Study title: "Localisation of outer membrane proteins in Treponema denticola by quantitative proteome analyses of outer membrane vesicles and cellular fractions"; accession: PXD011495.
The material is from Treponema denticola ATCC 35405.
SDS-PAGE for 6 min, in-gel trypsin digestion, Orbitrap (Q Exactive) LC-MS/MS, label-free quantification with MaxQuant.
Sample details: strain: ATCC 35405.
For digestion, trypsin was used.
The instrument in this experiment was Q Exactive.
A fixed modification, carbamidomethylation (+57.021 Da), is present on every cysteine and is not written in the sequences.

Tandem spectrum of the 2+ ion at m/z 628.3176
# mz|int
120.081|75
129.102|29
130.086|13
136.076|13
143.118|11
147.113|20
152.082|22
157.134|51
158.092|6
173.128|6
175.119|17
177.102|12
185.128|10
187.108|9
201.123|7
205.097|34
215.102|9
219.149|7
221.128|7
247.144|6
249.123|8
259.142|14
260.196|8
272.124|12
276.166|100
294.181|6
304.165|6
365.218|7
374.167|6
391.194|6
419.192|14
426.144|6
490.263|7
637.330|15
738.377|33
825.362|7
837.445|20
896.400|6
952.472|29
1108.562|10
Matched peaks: 276.166 y2 | 120.081 immonium F | 205.097 b2 | 738.377 y6 | 952.472 y8 | 837.445 y7 | 175.119 y1 | 637.330 y5 | 259.142 y2-NH3 | 419.192 b4 | 177.102 a2 | 272.124 int. GVD | 1108.562 y10 | 215.102 int. VD | 187.108 int. VD-CO | 249.123 int. TF | 219.149 int. FV-CO | 201.123 int. VT | 490.263 y4 | 221.128 int. TF-CO | 304.165 b3 | 391.194 y3 | 374.167 y3-NH3 | 173.128 int. VT-CO | 247.144 int. FV | 158.092 y1-NH3
Call: FGVDVTFVDTR
Confidence: almost certain
Modified residues: none
Formula: C57H86N14O18
Bond coverage: 10 of 10
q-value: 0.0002
From protein: L-methionine gamma-lyase (megL, Q73KL7)
Location: 128-138